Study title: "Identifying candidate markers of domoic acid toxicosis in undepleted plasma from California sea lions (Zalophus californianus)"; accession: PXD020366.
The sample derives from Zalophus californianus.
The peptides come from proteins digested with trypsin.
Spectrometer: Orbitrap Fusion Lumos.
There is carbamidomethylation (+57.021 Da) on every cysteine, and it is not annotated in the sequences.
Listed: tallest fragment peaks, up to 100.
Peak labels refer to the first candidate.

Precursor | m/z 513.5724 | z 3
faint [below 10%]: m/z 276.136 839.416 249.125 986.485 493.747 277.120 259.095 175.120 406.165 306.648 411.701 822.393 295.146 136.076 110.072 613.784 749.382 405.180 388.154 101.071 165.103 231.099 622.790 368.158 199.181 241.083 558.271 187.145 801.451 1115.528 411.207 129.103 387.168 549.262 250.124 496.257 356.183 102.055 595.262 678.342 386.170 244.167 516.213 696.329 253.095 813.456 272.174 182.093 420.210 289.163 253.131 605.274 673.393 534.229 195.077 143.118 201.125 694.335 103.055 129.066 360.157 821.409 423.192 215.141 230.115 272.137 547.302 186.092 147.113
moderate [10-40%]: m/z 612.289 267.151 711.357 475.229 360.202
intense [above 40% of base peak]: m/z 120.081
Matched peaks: 101.071: immonium Q, 102.055: immonium E, 110.072: immonium H, 120.081: immonium F, 175.120: y1, 231.099: internal EE-CO, 241.083: internal EE-H2O, 249.125: internal FE-CO, 253.095: internal HD, 259.095: internal EE, 267.151: a2, 272.137: y2-NH3, 276.136: internal FQ, 277.120: internal FE, 289.163: y2, 295.146: b2, 306.648: y5(2+), 356.183: y6(2+), 360.202: y3, 387.168: internal EFQ-H2O, 388.154: internal FEE-H2O, 405.180: internal EFQ, 406.165: internal FEE, 411.207: y7-H2O(2+), 411.701: y7-NH3(2+), 420.210: y7(2+), 475.229: y4, 493.747: y8(2+), 549.262: y9-H2O(2+), 558.271: y9(2+), 595.262: y5-NH3, 612.289: y5, 613.784: y10-H2O(2+), 622.790: y10(2+), 694.335: y6-NH3, 696.329: y11(2+), 711.357: y6, 821.409: y7-H2O, 822.393: y7-NH3, 839.416: y7, 986.485: y8, 1115.528: y9
Candidate sequences:
#1 FFEEFQVHDANR	very high, 99%
Mods: none; Calculated monoisotopic mass: 1537.6950 Da; Precursor mass error: +0.2 ppm; Intensity explained: 85%; Bonds covered: 11 of 11; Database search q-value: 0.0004; Species: Zalophus californianus; Observed mass: 1537.695 Da